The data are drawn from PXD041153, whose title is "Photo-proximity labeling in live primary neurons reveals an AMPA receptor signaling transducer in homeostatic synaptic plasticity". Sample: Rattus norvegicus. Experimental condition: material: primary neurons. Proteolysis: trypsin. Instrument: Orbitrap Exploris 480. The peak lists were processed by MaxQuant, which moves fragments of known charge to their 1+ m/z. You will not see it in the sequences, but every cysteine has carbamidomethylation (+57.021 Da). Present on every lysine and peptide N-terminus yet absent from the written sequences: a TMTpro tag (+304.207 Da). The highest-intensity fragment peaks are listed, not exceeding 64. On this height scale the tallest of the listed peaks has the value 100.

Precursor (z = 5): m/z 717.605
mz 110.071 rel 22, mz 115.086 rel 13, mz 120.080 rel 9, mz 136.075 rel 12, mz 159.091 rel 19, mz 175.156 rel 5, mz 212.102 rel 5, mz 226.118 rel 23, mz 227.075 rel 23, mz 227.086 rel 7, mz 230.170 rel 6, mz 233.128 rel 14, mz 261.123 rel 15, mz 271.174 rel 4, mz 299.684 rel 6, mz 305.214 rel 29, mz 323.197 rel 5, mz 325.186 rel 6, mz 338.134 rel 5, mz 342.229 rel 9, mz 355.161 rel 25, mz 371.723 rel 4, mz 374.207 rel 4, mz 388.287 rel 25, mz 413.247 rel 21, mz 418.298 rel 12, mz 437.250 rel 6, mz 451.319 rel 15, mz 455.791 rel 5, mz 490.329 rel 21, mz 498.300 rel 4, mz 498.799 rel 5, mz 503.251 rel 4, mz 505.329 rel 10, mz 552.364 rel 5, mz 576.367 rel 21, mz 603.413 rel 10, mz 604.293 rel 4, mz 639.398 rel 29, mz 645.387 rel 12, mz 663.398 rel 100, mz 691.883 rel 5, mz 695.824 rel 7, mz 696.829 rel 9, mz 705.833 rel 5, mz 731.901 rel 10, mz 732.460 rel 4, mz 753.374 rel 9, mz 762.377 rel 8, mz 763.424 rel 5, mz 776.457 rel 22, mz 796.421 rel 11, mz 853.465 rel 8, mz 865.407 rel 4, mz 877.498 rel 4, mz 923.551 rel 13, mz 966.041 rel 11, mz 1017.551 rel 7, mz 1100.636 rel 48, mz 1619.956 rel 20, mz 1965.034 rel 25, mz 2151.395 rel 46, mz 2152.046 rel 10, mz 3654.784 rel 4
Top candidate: LSASPQELGKPYLESFQPNLHSTK
How sure: 99%
Modifications: only the fixed ones
Calculated monoisotopic mass: 3582.9868 Da
Matched intensity: 63%
Bond coverage: 13 of 23
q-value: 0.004
Protein match: Reticulon-4 (Rtn4, Q9JK11)
Species: Rattus norvegicus
Measured neutral mass: 3582.989 Da
Residues whose order the peaks leave open: P5-E7, L8-K10, P11-L13, S15-Q17, P18-L20
Ions assigned:
ion	m/z
imm. H	110.071
imm. F	120.080
imm. Y	136.075
internal PN	212.102
internal PQ	226.118
internal PY-CO	233.128
internal PY	261.123
intact tag	305.214
internal PNL	325.186
internal PQE	355.161
internal PYL	374.207
b1	418.298
y1	451.319
internal GK	490.329
internal PYLE	503.251
b2	505.329
y2	552.364
b3	576.367
internal LGK	603.413
y3	639.398
b4-H2O	645.387
b4	663.398
y10^2	731.901
internal ELGK	732.460
y4	776.457
y11^2	796.421
b7	1017.551
y7	1100.636
b10	1619.956
y14	1965.034